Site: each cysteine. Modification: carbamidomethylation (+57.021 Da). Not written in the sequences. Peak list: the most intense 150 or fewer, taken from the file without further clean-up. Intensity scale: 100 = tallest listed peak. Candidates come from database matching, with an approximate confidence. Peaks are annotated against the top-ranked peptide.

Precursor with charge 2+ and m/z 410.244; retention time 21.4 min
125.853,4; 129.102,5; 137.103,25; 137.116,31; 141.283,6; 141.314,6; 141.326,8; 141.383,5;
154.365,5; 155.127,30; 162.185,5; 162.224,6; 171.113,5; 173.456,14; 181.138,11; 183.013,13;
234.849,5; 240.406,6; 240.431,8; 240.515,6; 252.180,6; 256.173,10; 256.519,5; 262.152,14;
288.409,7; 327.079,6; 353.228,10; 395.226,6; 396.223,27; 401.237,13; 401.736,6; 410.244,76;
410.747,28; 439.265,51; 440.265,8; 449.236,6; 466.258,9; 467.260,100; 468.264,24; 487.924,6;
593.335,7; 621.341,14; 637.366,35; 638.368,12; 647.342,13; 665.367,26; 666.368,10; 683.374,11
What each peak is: 155.127 is y1 | 256.173 is y2 | 353.228 is y3 | 396.223 is b3 | 467.260 is b4 | 665.367 is b6 | 137.116 is y1-H2O | 439.265 is a4 | 637.366 is a6 | 401.237 is parent-H2O^2 | 410.244 is parent^2 | 401.736 is parent-H2O^2 13C | 410.747 is parent^2 13C | 440.265 is a4 13C | 468.264 is b4 13C | 638.368 is a6 13C | 666.368 is b6 13C
Hits:
- R(+10)TQAPTK(+8), fairly high
PTMs: a heavy SILAC label on R1 and a heavy SILAC label on K7
Monoisotopic mass: 818.4729 Da
Share of listed intensity explained: 66%
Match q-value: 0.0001
From protein: Large ribosomal subunit protein eL29 (RPL29, P47914)
Location: 150-156

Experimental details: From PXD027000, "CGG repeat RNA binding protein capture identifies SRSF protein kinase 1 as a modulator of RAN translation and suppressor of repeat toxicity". This one is from Homo sapiens. Sample details: strain: HEK293T; material: cells; extract: FLAG pull-down of PP7-tagged RNA. Digestion: trypsin. Instrument and fragmentation method: Orbitrap Fusion, HCD.